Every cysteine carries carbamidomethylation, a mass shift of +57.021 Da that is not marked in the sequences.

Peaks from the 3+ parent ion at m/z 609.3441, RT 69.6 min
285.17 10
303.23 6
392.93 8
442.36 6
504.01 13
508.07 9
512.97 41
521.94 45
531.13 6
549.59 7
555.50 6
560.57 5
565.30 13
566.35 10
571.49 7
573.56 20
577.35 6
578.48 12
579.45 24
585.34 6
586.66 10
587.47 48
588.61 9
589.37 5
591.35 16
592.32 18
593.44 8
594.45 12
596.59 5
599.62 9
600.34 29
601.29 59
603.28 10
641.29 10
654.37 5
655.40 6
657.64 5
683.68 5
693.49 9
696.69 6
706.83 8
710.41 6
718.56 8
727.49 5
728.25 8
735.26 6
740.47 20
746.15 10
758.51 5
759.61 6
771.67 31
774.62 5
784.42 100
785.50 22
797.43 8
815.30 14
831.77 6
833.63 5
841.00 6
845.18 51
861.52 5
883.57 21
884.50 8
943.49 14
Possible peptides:
#1 HFEVQSSKVPNLSLIK - very strong, 99%
PTMs: none; Elemental formula: C83H136N22O24; Precursor error: +0.4 ppm; Intensity explained: 47%; Protein match: Protocadherin Fat 4 (FAT4, Q6V0I7); Protein positions: 406-421; Species: Homo sapiens; Stretches of unproven order: P10-N11, L12-S13, L14-K16
Ions assigned: [(285.17, "b2"), (512.97, "b9-H2O^2 or b4"), (521.94, "b9^2"), (573.56, "y5"), (641.29, "b5"), (657.64, "y12^2"), (706.83, "y13^2"), (710.41, "b6-H2O"), (718.56, "b13-H2O^2"), (727.49, "b13^2"), (728.25, "b6"), (771.67, "y14^2"), (784.42, "y7"), (785.50, "y7+i"), (797.43, "b7-H2O"), (815.30, "b7"), (845.18, "y15^2"), (883.57, "y8"), (884.50, "y8+i"), (943.49, "b8")]

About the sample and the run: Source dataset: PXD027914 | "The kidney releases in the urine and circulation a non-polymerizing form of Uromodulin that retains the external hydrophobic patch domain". Organism: Homo sapiens. Conditions of this sample: method: Orbitrap Fusion Lumos, trypsin digest, CID. Cleaved with trypsin. Tandem mass spectra were obtained by CID. Expect fragment mass errors of up to 0.5 m/z.